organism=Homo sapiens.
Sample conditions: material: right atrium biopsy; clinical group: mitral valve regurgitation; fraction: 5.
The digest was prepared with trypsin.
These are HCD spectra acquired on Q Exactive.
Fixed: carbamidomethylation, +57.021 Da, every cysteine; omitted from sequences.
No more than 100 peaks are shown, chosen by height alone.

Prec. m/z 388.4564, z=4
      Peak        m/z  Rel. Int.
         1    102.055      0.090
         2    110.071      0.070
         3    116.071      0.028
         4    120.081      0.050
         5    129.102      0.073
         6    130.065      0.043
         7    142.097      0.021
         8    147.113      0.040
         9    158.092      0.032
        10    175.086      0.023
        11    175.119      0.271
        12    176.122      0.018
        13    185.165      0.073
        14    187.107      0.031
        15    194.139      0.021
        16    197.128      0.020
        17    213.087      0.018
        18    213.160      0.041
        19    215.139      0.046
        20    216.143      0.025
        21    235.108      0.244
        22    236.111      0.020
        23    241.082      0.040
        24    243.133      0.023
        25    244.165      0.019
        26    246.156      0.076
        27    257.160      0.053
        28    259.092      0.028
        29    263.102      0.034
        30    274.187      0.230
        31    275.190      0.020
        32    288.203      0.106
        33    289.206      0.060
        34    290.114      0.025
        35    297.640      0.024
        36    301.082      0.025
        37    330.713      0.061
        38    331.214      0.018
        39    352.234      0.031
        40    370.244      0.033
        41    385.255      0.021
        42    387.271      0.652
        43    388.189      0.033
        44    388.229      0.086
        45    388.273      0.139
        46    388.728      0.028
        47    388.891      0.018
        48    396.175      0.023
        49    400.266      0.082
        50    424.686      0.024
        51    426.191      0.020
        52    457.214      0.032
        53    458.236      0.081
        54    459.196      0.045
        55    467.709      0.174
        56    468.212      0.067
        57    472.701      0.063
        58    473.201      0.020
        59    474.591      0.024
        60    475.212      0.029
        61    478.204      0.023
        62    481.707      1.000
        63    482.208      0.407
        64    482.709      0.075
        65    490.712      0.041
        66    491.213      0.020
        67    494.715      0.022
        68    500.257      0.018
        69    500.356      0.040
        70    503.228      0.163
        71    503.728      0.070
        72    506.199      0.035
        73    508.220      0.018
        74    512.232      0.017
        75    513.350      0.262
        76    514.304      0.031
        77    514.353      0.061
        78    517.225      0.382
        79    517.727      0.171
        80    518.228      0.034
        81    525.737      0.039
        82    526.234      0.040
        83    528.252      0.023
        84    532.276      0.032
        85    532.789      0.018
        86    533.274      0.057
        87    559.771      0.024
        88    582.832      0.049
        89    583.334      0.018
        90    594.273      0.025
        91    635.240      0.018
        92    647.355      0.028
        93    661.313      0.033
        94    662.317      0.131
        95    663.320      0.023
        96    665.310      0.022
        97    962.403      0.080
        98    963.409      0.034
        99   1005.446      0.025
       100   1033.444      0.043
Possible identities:
* EGAEHERGNAILVR	0.99
Calculated mass: 1549.7961 Da | Cleavages seen: 9 of 13 | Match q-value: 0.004 | Protein's organism: Homo sapiens | Stretches of unproven order: G2-A3, E6-N9
Peak identities:
102.055	a(1)
110.071	immonium H
158.092	y(1)-NH3
175.119	y(1)
176.122	y(1) isotope
185.165	internal LV-CO
194.139	y(3)++
213.160	internal LV
257.160	y(2)-NH3
274.187	y(2)
275.190	y(2) isotope
370.244	y(3)-NH3
396.175	b(7)-H2O++
424.686	b(8)-H2O++
457.214	internal ERGN
474.591	y(13)+++
481.707	b(9)-H2O++
482.208	b(9)-H2O++ isotope
482.709	b(9)-H2O++ 2nd isotope
490.712	b(9)++
491.213	b(9)++ isotope
500.356	y(4)
506.199	b(5)-H2O
514.304	y(9)++
517.225	b(10)-H2O++
517.727	b(10)-H2O++ isotope
518.228	b(10)-H2O++ 2nd isotope
526.234	b(10)++
582.832	y(10)++
583.334	y(10)++ isotope
635.240	b(6)-H2O
647.355	y(11)++
962.403	b(9)-H2O
963.409	b(9)-H2O isotope
1033.444	b(10)-H2O